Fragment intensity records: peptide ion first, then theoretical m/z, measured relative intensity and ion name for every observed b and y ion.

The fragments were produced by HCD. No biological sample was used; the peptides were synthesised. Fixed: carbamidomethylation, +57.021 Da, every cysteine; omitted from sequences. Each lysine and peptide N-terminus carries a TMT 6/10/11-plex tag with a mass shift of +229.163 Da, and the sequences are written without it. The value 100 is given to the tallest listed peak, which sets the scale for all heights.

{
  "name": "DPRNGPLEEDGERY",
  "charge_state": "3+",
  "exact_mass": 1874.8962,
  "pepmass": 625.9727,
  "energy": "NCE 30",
  "productMz": [338.182, 345.197, 524.246, 619.322, 639.273, 676.836, 766.360],
  "y": [5, 100, 14, 2, 2, 11, 66],
  "annotation": ["y2+", "b1+", "y4+", "b9++", "y5+", "b10++", "y13++"]
}

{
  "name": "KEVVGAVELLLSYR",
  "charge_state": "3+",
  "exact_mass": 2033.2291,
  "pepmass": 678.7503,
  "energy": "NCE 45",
  "productMz": [175.119, 294.218, 338.182, 358.739, 408.273, 425.214, 457.807, 486.318, 521.837, 538.298, 571.371, 587.428, 635.892, 651.382, 692.434, 716.471, 764.466, 815.539, 893.509, 914.608, 971.629, 992.578, 1042.666, 1063.615, 1120.636, 1141.734, 1219.704, 1270.777, 1318.773, 1383.861, 1447.816],
  "y": [39, 10, 8, 100, 36, 11, 22, 58, 70, 14, 42, 7, 69, 14, 10, 14, 24, 9, 15, 5, 8, 8, 10, 5, 22, 4, 15, 6, 6, 1, 6],
  "annotation": ["y1+", "b1++", "y2+", "b2++", "b3++", "y3+", "b4++", "b5++", "b6++", "y4+", "b7++", "b1+", "b8++", "y5+", "b9++", "b2+", "y6+", "b3+", "y7+", "b4+", "b5+", "y8+", "b6+", "y9+", "y10+", "b7+", "y11+", "b8+", "y12+", "b9+", "y13+"]
}

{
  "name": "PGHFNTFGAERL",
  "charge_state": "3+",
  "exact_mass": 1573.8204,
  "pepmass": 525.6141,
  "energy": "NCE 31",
  "productMz": [132.102, 261.155, 288.203, 334.690, 384.244, 391.711, 397.214, 417.246, 442.235, 515.769, 521.303, 544.280, 545.304, 579.798, 668.372, 692.373, 782.415, 793.420, 907.463, 1054.532],
  "y": [3, 44, 7, 30, 26, 81, 2, 5, 28, 5, 100, 6, 87, 3, 10, 56, 6, 44, 33, 5],
  "annotation": ["y1+", "b3++", "y2+", "b4++", "b2+", "b5++", "y7++", "y3+", "b6++", "b7++", "b3+", "b8++", "y5+", "b9++", "b4+", "y6+", "b5+", "y7+", "y8+", "y9+"]
}

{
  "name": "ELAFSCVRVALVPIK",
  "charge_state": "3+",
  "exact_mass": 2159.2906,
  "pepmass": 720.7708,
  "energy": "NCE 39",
  "productMz": [293.710, 359.213, 376.276, 472.297, 489.360, 543.334, 562.889, 586.413, 596.821, 612.424, 646.355, 681.874, 685.481, 690.402, 692.439, 735.955, 738.416, 777.434, 787.950, 798.565, 809.489, 836.476, 845.008, 869.602, 893.018, 901.550, 937.465, 968.671, 1036.533, 1470.903],
  "y": [8, 33, 52, 18, 9, 23, 2, 100, 21, 4, 2, 12, 17, 16, 2, 5, 24, 8, 22, 6, 8, 7, 12, 6, 5, 15, 9, 5, 4, 1],
  "annotation": ["y3++", "b1+", "y1+", "b2+", "y2+", "b3+", "y8++", "y3+", "b8++", "y9++", "b9++", "b10++", "y4+", "b4+", "y10++", "y11++", "b11++", "b5+", "b12++", "y5+", "y12++", "b13++", "y13++", "y6+", "b14++", "y14++", "b6+", "y7+", "b7+", "y11+"]
}

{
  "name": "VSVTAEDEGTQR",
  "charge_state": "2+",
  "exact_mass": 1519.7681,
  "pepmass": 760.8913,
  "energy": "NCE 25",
  "productMz": [175.119, 303.178, 329.239, 416.271, 461.247, 515.339, 590.289, 616.387, 687.424, 705.316, 816.466, 834.359, 905.396, 931.493, 1006.444, 1060.536, 1105.512, 1117.557, 1192.544],
  "y": [16, 3, 50, 15, 33, 21, 100, 10, 6, 14, 13, 4, 6, 59, 12, 15, 5, 2, 19],
  "annotation": ["y1+", "y2+", "b1+", "b2+", "y4+", "b3+", "y5+", "b4+", "b5+", "y6+", "b6+", "y7+", "y8+", "b7+", "y9+", "b8+", "y10+", "b9+", "y11+"]
}

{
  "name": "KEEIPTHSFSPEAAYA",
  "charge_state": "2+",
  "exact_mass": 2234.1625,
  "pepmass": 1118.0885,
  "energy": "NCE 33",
  "productMz": [587.428, 621.288, 690.898, 716.471, 764.432, 807.948, 845.513, 856.475, 920.996, 956.514, 958.597, 992.033, 1073.565, 1079.479, 1156.698, 1277.580, 1293.757, 1380.789, 1614.889],
  "y": [20, 28, 75, 13, 38, 100, 61, 6, 95, 85, 86, 75, 24, 9, 32, 19, 18, 6, 5],
  "annotation": ["b1+", "y6+", "b8++", "b2+", "b9++", "b10++", "b3+", "b11++", "b12++", "b13++", "b4+", "b14++", "b15++", "y10+", "b6+", "y12+", "b7+", "b8+", "b10+"]
}

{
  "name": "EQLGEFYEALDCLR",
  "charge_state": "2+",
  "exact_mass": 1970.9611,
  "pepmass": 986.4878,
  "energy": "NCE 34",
  "productMz": [175.119, 288.203, 359.213, 448.234, 487.271, 563.261, 600.355, 657.377, 676.345, 747.382, 786.419, 876.424, 933.488, 1039.488, 1096.551, 1186.556, 1225.594, 1296.631, 1372.620, 1409.715, 1485.704, 1524.742, 1613.763],
  "y": [41, 7, 63, 100, 68, 11, 35, 20, 3, 27, 45, 9, 33, 14, 17, 20, 22, 15, 29, 6, 14, 17, 10],
  "annotation": ["y1+", "y2+", "b1+", "y3+", "b2+", "y4+", "b3+", "b4+", "y5+", "y6+", "b5+", "y7+", "b6+", "y8+", "b7+", "y9+", "b8+", "b9+", "y11+", "b10+", "y12+", "b11+", "y13+"]
}

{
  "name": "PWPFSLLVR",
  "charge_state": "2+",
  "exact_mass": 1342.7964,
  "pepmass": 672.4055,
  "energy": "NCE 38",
  "productMz": [175.119, 274.187, 327.223, 387.271, 416.258, 500.355, 513.302, 587.388, 734.456, 757.423, 831.509, 844.456, 957.540, 1017.588, 1070.624, 1169.692],
  "y": [100, 7, 6, 5, 3, 6, 69, 7, 8, 14, 94, 41, 53, 24, 36, 21],
  "annotation": ["y1+", "y2+", "b1+", "y3+", "y7++", "y4+", "b2+", "y5+", "y6+", "b4+", "y7+", "b5+", "b6+", "y8+", "b7+", "b8+"]
}

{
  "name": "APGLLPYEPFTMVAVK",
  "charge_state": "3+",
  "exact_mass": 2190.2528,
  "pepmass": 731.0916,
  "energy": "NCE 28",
  "productMz": [301.207, 376.276, 475.344, 546.381, 561.333, 568.366, 645.450, 681.450, 755.912, 776.490, 877.538, 941.566, 1024.606, 1070.608, 1121.659, 1314.729],
  "y": [8, 50, 56, 82, 20, 15, 51, 100, 6, 20, 11, 15, 5, 92, 25, 5],
  "annotation": ["b1+", "y1+", "y2+", "y3+", "y8++", "b4+", "y4+", "b5+", "y11++", "y5+", "y6+", "b7+", "y7+", "b8+", "y8+", "b10+"]
}

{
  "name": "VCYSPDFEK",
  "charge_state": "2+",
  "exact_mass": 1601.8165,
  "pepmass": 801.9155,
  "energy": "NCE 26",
  "productMz": [329.239, 376.276, 489.269, 505.318, 652.387, 739.365, 767.414, 864.466, 951.444, 1098.513, 1114.562, 1227.555, 1274.592],
  "y": [61, 40, 29, 8, 81, 51, 3, 58, 100, 8, 21, 28, 59],
  "annotation": ["b1+", "y1+", "b2+", "y2+", "y3+", "b4+", "y4+", "y5+", "b6+", "b7+", "y7+", "b8+", "y8+"]
}

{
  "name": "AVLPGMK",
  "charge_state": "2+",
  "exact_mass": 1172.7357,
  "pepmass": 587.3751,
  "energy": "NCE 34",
  "productMz": [301.207, 331.199, 376.276, 400.276, 507.316, 513.360, 564.338, 610.413, 661.390, 667.434, 774.474, 798.474, 873.543],
  "y": [31, 3, 12, 59, 3, 71, 7, 1, 100, 3, 23, 3, 10],
  "annotation": ["b1+", "y4++", "y1+", "b2+", "y2+", "b3+", "y3+", "b4+", "y4+", "b5+", "y5+", "b6+", "y6+"]
}

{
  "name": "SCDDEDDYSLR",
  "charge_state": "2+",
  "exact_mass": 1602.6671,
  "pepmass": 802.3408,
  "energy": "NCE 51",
  "productMz": [175.119, 288.203, 317.202, 375.235, 477.233, 538.298, 592.260, 653.325, 707.287, 768.352, 836.329, 897.395, 951.356, 1066.383],
  "y": [100, 15, 22, 9, 13, 34, 30, 8, 40, 1, 6, 2, 9, 8],
  "annotation": ["y1+", "y2+", "b1+", "y3+", "b2+", "y4+", "b3+", "y5+", "b4+", "y6+", "b5+", "y7+", "b6+", "b7+"]
}

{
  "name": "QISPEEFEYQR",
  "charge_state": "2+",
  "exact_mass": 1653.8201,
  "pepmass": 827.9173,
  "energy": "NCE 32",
  "productMz": [175.119, 303.178, 358.229, 466.241, 471.313, 549.249, 558.345, 595.283, 742.352, 784.440, 871.394, 913.483, 1000.437, 1060.551, 1097.490, 1184.522, 1189.594, 1297.606, 1352.657, 1480.716],
  "y": [41, 6, 100, 33, 48, 2, 50, 5, 24, 19, 16, 39, 4, 11, 34, 43, 27, 35, 6, 11],
  "annotation": ["y1+", "y2+", "b1+", "y3+", "b2+", "y8++", "b3+", "y4+", "y5+", "b5+", "y6+", "b6+", "y7+", "b7+", "y8+", "y9+", "b8+", "y10+", "b9+", "b10+"]
}

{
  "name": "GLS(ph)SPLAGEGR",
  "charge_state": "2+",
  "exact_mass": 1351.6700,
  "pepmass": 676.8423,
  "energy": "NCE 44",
  "productMz": [175.119, 232.140, 287.192, 361.183, 400.276, 418.204, 489.242, 602.326, 699.378, 786.410],
  "y": [59, 100, 83, 8, 39, 21, 18, 6, 31, 15],
  "annotation": ["y1+", "y2+", "b1+", "y3+", "b2+", "y4+", "y5+", "y6+", "y7+", "y8+"]
}